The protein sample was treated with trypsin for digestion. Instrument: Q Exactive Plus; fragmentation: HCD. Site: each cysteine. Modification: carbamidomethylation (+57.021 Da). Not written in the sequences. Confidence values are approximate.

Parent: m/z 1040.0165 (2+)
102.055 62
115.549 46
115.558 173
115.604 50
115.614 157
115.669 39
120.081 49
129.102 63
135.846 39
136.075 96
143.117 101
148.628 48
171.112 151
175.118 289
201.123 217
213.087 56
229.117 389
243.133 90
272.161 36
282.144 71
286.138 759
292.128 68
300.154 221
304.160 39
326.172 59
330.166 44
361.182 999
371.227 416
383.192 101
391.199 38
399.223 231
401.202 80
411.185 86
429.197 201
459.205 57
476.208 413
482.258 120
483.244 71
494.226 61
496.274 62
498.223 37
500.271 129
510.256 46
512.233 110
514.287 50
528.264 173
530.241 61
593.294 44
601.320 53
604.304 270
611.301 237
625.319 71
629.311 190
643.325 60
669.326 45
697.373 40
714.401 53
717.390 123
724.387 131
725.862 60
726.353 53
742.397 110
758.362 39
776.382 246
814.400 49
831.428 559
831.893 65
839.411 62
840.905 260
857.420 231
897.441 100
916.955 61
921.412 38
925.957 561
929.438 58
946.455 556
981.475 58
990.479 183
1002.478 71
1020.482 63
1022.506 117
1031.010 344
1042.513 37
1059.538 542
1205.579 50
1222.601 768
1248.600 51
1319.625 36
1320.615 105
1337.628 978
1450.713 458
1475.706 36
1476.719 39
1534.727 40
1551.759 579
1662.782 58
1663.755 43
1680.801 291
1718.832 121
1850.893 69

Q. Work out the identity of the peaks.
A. 175.118: y1 | 304.160: y2 | 361.182: y3 | 476.208: y4 | 604.304: y5 | 717.390: y6 | 831.428: y7 | 946.455: y8 | 1059.538: y9 | 1222.601: y10 | 1337.628: y11 | 1450.713: y12 | 725.862: y12++ | 1551.759: y13 | 776.382: y13++ | 1680.801: y14 | 840.905: y14++ | 897.441: y15++ | 1850.893: y16 | 925.957: y16++ | 990.479: y17++ | 229.117: b2 | 286.138: b3 | 399.223: b4 | 528.264: b5 | 629.311: b6 | 742.397: b7 | 857.420: b8 | 1020.482: b9 | 1248.600: b11 | 1718.832: b15 | 814.400: y7-NH3 | 929.438: y8-NH3 | 1042.513: y9-NH3 | 1205.579: y10-NH3 | 1319.625: y11-H2O | 1534.727: y13-NH3 | 1662.782: y14-H2O | 831.893: y14-H2O++ | 916.955: y16-H2O++ | 981.475: y17-H2O++ | 510.256: b5-H2O | 611.301: b6-H2O | 724.387: b7-H2O | 839.411: b8-H2O | 1002.478: b9-H2O | 201.123: a2 | 371.227: a4 | 500.271: a5 | 601.320: a6 | 714.401: a7 | 1031.010: parent-H2O++ | 143.117: internal GL-CO | 171.112: internal GL | 243.133: internal LE | 282.144: internal EGL-H2O | 300.154: internal EGL | 330.166: internal TLD | 401.202: internal GLET | 429.197: internal EGLE | 459.205: internal ETLD | 102.055: E immonium | 136.075: Y immonium

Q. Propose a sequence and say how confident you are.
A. VEGLETLDYLDNLKDGER
Assignment confidence: 99%

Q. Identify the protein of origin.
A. Amine oxidase domain-containing protein (AXG93_3040s1110, A0A176W104), residues 788 to 805 (shared; other genes: 1).

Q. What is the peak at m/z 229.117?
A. m/z: 229.117 | Ion: b2 | Description: the first 2 residues (VE), charge 1+

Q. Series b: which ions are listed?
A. b2, b3, b4, b5, b6, b7, b8, b9, b11 and b15.

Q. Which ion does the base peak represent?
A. The peak at m/z 361.182 belongs to y3, i.e. the last 3 residues (GER), charge 1+.